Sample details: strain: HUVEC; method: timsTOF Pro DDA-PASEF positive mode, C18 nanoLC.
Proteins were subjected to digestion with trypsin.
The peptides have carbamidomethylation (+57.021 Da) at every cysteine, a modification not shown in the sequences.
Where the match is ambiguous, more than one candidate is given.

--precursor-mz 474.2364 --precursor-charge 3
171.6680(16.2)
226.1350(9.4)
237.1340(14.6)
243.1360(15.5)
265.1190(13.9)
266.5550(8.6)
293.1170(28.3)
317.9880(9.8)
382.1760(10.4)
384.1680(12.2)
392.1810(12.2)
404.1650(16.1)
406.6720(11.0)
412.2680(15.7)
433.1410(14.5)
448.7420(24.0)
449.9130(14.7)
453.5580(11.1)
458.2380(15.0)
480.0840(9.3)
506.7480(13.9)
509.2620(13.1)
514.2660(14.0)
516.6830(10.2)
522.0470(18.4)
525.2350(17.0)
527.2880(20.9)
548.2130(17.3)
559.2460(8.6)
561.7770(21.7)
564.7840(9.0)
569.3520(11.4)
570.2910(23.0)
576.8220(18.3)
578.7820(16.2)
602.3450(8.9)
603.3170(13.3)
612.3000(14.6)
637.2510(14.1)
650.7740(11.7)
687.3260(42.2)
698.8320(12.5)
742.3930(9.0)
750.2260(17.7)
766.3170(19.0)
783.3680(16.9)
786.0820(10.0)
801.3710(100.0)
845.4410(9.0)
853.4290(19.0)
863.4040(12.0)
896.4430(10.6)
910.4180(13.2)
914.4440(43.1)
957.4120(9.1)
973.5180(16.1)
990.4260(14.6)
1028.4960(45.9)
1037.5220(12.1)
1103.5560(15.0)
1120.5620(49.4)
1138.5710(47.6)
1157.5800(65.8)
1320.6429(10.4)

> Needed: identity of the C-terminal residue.
That is lysine (K).

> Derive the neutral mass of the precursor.
First m/z − 1.00728, then × 3: 1419.687 Da.

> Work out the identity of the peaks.
412.2680 y3 +KHK
527.2880 y4 +D
687.3260 y5 +C
801.3710 y6 +N
914.4440 y7 +L
514.2660 y8²⁺ +L
578.7820 y9²⁺ +E
265.1190 b2 +TY
783.3680 y6-H2O
392.1810 y6-H2O²⁺
896.4430 y7-H2O
1138.5710 y9-H2O

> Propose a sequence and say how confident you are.
TYELLNCDKHK, probability 99%

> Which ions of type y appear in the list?
y3, y4, y5, y6, y7, y8 and y9.

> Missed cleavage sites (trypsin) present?
The peptide has 1, after K9.

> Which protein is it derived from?
Ribosomal RNA small subunit methyltransferase NEP1 (EMG1, Q92979), residues 60 to 70.